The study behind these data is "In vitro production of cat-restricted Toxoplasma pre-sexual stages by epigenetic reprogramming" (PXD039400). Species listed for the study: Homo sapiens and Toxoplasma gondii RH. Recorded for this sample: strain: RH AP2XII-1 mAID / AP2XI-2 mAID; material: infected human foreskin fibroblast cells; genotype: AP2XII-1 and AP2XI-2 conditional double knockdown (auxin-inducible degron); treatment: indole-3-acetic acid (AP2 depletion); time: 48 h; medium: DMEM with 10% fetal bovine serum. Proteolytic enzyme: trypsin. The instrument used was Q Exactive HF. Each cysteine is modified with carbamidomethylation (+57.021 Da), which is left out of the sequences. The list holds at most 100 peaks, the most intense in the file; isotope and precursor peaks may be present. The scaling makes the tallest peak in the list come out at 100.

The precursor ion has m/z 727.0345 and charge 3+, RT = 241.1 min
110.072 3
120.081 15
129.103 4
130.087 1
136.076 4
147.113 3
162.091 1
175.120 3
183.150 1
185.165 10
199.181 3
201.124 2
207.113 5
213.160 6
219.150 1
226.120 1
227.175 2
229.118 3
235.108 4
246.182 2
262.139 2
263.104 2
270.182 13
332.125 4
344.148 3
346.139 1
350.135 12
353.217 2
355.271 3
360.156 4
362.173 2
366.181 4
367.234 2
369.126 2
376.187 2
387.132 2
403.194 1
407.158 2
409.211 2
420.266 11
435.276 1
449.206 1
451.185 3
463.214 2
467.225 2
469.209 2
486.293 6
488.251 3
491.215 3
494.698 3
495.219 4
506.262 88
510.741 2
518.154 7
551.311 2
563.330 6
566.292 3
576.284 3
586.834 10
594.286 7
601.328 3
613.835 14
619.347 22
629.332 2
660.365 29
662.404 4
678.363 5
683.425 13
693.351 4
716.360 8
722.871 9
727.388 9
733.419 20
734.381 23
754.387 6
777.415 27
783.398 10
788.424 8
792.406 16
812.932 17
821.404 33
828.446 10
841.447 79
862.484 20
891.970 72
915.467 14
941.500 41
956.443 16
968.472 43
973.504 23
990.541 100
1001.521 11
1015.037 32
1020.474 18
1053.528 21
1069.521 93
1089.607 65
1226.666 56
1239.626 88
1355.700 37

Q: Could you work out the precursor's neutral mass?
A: Computed: 2178.082 Da. Method: (m/z − 1.00728) × 3.

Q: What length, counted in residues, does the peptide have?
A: Its length is 18 residues.

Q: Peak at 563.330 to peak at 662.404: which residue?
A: The interval measures 99.074 and matches valine (V), residue mass 99.068.

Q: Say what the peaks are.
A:
| m/z | ion |
|---|---|
| 110.072 | imm(H) |
| 120.081 | imm(F) |
| 175.120 | y1 |
| 207.113 | a2 |
| 235.108 | b2 |
| 332.125 | b3-H2O |
| 350.135 | b3 |
| 362.173 | internal DFV |
| 366.181 | internal VEH |
| 376.187 | internal FVE |
| 435.276 | y3 |
| 449.206 | internal SDFV |
| 491.215 | internal DFVE |
| 495.219 | internal EVEH |
| 563.330 | y4 |
| 613.835 | y10 2+ |
| 662.404 | y5 |
| 678.363 | y11 2+ |
| 783.398 | y13-H2O 2+ |
| 792.406 | y13 2+ |
| 862.484 | y7 |
| 915.467 | y15 2+ |
| 973.504 | y8-NH3 |
| 990.541 | y8 |
| 1089.607 | y9 |
| 1226.666 | y10 |
| 1355.700 | y11 |

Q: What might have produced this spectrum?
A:
  FSDFVEVEHVQEAVQIFR - almost certain, 99%

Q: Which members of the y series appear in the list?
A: y1, y3, y4, y5, y7, y8, y9, y10, y11, y13 and y15.

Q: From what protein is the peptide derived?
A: DNA replication licensing factor MCM6 (BN1205_069990, A0A125YGJ7, Toxoplasma gondii), residues 741 to 758.

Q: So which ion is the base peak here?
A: The peak at m/z 990.541 is assigned to y8, which represents the last 8 residues (QEAVQIFR), charge 1+.

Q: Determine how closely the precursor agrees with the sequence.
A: Error +3.3 ppm vs. calculated m/z 727.0321.